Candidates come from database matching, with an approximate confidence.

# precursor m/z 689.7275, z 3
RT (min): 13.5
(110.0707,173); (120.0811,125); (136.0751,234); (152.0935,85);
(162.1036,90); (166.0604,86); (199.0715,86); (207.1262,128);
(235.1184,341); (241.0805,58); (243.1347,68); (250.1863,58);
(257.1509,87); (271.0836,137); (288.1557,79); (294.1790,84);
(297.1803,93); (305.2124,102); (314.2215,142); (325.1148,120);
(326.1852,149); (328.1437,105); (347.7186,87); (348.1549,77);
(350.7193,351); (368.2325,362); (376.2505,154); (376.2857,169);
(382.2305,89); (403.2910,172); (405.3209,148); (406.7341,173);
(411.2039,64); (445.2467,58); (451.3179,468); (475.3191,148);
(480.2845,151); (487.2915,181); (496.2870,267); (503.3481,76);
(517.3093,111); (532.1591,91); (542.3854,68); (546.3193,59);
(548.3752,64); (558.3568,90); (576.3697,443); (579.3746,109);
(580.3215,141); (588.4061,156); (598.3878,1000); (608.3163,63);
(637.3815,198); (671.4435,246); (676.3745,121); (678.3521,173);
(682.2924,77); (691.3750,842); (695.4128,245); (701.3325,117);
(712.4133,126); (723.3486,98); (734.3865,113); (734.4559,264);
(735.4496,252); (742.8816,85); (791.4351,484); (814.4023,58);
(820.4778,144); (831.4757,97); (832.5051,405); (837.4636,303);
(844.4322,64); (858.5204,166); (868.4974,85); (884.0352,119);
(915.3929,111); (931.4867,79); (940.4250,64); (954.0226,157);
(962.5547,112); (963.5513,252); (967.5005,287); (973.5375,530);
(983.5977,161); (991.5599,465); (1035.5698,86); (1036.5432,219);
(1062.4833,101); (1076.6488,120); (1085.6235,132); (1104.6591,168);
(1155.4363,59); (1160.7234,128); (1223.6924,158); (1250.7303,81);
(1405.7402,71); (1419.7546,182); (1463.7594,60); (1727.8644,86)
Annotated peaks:
110.0707  H immonium
120.0811  F immonium
368.2325  y3²⁺
376.2857  a1
445.2467  LSLM internal
451.3179  y1
598.3878  y2
678.3521  b4
695.4128  y9²⁺
735.4496  y3
791.4351  b5
832.5051  y4
963.5513  y5
973.5375  b7-H2O
991.5599  b7
1076.6488  a8
1104.6591  b8
Putative IDs:
1. [TMTpro]-VGGC[Carbamidomethyl]LLSLMPHFK[TMTpro], 99%
Molecular formula: C82[13C]14H157N19[15N]4O22S2
Calculated mass: 2066.1666 Da
Matched intensity: 32%
Cleavages seen: 8 of 12
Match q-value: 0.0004
From protein: Rho guanine nucleotide exchange factor 6 (ARHGEF6, Q15052)
Organism: Homo sapiens
Observed mass: 2066.161 Da
Order not fixed by the main ion series: V1-C4, L6-S7

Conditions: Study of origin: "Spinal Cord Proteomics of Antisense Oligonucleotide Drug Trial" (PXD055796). Sample organism: Homo sapiens. Experimental condition: run type: fraction series; material: spinal cord tissue; extract: high-pH reversed-phase peptide fraction; fraction: 56. The proteins were cleaved with trypsin. The measurements used Orbitrap Astral as the mass spectrometer and HCD for fragmentation.